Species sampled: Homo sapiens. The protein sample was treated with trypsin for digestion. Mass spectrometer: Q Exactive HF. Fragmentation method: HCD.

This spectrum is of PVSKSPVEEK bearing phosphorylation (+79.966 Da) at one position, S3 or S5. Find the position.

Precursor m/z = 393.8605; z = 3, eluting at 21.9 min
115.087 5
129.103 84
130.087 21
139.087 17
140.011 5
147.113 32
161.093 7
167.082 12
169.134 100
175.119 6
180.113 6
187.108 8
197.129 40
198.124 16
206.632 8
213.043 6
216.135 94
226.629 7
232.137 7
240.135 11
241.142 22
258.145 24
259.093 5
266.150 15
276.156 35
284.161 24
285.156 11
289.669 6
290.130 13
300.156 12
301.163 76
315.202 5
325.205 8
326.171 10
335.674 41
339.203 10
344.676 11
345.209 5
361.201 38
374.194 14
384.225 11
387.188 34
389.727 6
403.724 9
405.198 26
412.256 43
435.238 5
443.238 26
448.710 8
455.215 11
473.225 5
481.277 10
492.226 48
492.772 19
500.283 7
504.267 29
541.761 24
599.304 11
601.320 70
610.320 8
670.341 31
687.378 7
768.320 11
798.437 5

Position of the modification: S5. Written out: PVSKS(ph)PVEEK. Checked against b3 at 284.161, b4 at 412.256 and y6 at 768.320: S5 fits, no fit for S3.

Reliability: 99%
Peak labels:
a2 169.134
internal SK 216.135
y1-18 129.103
y5^2 301.163
y5 601.320
y8^2 492.226
b4 412.256
y6-98^2 335.674
b2 197.129
p-98^3 361.201
y2 276.156
y3-18 387.188
y1 147.113
y6-98 670.341
y4 504.267
y3 405.198
y8-98^2 443.238
b3 284.161
y9^2 541.761
y2-18 258.145
b5-98^2 241.142
y1-17 130.087
y9-98^2 492.772
internal SK-18 198.124
b3-18 266.150
b5^2 290.130
y6 768.320
internal PVEE 455.215
internal PVE 326.171
b5-98 481.277
b7-98^2 339.203
b8-98^2 403.724
b4^2 206.632
y7^2 448.710
internal VS 187.108
b6-98^2 289.669
internal EE 259.093
y7-98 798.437
internal VSK 315.202